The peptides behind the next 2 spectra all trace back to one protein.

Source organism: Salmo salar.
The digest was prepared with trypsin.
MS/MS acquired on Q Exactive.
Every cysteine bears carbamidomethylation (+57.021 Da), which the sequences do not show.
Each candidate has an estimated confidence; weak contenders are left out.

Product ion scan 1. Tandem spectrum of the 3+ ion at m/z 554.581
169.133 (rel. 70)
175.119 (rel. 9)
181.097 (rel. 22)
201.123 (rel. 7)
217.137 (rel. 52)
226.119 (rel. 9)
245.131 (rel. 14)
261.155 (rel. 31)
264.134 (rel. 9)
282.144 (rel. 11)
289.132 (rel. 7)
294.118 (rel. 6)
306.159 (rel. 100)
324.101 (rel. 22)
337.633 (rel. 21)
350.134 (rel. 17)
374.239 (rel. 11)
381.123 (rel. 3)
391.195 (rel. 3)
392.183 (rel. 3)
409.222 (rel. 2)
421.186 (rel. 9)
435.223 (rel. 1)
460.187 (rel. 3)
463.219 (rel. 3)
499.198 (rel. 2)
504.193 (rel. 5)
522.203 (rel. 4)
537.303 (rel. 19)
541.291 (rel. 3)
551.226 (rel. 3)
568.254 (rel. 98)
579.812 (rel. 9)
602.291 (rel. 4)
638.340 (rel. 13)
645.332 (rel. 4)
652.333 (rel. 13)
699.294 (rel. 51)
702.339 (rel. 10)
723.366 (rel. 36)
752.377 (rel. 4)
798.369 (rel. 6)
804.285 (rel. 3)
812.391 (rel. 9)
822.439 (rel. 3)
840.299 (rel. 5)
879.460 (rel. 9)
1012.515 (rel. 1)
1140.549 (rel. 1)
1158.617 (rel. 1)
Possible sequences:
1. YCPTTCGVADYLNK | almost certain
Fragment ions: 261.16 (y2) | 324.10 (b2) | 350.13 (int(ADY)) | 374.24 (y3) | 391.20 (int(YLN)) | 392.18 (int(DYL)) | 460.19 (int(CPTT)) | 463.22 (int(ADYL)) | 504.19 (b4-H2O) | 522.20 (b4) | 537.30 (y4) | 652.33 (y5) | 723.37 (y6) | 822.44 (y7) | 840.30 (b7) | 879.46 (y8) | 1140.55 (y10)

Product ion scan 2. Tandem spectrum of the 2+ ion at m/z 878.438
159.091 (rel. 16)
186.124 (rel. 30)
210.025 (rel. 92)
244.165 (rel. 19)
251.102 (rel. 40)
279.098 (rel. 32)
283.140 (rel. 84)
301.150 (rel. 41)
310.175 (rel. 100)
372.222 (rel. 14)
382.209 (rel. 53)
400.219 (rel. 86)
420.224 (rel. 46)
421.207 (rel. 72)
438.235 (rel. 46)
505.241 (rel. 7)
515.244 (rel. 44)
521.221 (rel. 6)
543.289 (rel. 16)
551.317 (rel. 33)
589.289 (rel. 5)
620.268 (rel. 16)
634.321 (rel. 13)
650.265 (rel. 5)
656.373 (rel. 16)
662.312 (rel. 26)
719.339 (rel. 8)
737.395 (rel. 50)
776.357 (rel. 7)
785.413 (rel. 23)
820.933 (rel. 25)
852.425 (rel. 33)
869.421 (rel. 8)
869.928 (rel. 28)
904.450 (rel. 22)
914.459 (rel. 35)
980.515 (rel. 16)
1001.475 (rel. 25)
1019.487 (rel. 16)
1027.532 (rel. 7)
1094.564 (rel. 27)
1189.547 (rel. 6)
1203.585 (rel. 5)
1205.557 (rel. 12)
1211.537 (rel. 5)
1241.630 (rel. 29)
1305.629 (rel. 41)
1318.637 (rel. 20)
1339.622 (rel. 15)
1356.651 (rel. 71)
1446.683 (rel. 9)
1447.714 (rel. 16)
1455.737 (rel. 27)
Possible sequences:
1. DGKVDFNKDWIQYK | almost certain
Fragment ions: 159.09 (immonium W) | 186.12 (int(GK)) | 283.14 (b3-H2O) | 301.15 (b3) | 310.18 (y2) | 372.22 (a4) | 382.21 (b4-H2O) | 400.22 (b4) | 420.22 (y3-H2O) | 421.21 (y3-NH3) | 438.24 (y3) | 505.24 (int(DFNK)) | 515.24 (b5) | 543.29 (int(KDWI)) | 551.32 (y4) | 634.32 (a6) | 662.31 (b6) | 737.40 (y5) | 776.36 (b7) | 820.93 (y13^2) | 852.43 (y6) | 869.42 (precursor-H2O^2) | 869.93 (precursor-NH3^2) | 904.45 (b8) | 980.52 (y7) | 1001.48 (b9-H2O) | 1019.49 (b9) | 1094.56 (y8) | 1205.56 (b10) | 1241.63 (y9) | 1318.64 (b11) | 1339.62 (y10-NH3) | 1356.65 (y10) | 1446.68 (b12) | 1455.74 (y11)

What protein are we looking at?
Fibrinogen gamma chain (fgg, A0A1S3RF10).

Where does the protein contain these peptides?
YCPTTCGVADYLNK (40-53), DGKVDFNKDWIQYK (218-231).

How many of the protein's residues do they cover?
7% coverage, from 28 of 429 residues.